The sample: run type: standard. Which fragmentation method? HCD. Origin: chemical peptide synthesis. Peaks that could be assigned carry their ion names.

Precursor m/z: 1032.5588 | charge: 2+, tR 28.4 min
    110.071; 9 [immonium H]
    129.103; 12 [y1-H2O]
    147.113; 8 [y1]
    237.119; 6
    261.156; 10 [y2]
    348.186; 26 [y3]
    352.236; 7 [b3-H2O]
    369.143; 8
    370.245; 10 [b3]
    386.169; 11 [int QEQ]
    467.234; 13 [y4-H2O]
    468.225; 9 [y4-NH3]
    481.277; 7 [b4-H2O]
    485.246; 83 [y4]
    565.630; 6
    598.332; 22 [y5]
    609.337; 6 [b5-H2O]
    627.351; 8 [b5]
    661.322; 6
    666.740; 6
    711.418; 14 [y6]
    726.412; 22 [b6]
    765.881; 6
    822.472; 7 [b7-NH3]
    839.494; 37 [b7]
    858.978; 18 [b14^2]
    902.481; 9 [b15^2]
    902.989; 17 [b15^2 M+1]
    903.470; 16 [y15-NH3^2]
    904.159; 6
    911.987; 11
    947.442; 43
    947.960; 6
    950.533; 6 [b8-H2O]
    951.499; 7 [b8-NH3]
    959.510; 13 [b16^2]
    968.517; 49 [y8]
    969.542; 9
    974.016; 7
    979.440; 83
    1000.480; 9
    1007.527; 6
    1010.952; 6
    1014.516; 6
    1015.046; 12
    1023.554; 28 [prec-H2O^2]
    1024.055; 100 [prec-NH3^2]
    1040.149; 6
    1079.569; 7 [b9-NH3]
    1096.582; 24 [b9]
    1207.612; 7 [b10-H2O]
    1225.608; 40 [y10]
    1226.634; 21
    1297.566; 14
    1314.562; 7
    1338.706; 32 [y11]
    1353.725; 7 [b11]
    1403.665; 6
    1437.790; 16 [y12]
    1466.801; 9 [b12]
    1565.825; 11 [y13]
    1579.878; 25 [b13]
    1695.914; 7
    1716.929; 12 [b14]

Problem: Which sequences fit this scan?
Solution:
1) KLQEQVIEQEQLIHSNK (0.99)